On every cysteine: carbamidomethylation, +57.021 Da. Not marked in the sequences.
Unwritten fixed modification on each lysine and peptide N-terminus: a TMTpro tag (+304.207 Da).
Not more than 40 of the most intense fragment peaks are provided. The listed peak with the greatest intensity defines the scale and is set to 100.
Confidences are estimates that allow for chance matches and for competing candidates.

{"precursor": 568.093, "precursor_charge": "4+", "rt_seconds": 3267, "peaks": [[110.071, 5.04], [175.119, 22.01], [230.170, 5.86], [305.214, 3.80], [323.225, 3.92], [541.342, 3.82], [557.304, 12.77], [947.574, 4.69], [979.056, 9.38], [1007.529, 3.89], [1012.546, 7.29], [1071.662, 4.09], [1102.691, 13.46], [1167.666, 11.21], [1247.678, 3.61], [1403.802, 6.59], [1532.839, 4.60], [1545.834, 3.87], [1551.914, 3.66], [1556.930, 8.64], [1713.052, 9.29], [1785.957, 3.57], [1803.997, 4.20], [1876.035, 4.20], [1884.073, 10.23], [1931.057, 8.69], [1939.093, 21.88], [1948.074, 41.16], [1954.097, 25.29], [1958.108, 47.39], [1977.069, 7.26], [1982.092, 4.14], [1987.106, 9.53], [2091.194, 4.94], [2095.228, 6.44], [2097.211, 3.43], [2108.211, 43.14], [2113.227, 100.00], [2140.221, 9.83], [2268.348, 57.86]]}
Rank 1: KEWDLKPVADR
Confidence: 99%
Runners-up: n/a
Mods: only the fixed ones
Molecular formula: C85[13C]21H172N20[15N]6O27
Monoisotopic mass: 2268.3412 Da
Matched intensity: 16%
Bond coverage: 5 of 10
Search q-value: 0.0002
Neutral mass: 2268.343 Da
Ion assignments: 175.12 = y1; 305.21 = tag ion; 557.30 = y5; 1102.69 = y7; 1167.67 = b4; 1403.80 = y9; 1532.84 = y10; 1713.05 = b6; 2095.23 = b10

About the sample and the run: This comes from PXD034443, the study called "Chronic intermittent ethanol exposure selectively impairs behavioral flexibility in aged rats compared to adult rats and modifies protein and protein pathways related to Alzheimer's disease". Sample origin: Rattus norvegicus. Sample conditions: material: hippocampus; time: young adult (8 weeks old at start); tmt mix: ethanol gavage and water gavage rats; fraction: 11. The digest was prepared with trypsin. Analysis was carried out on Q Exactive HF.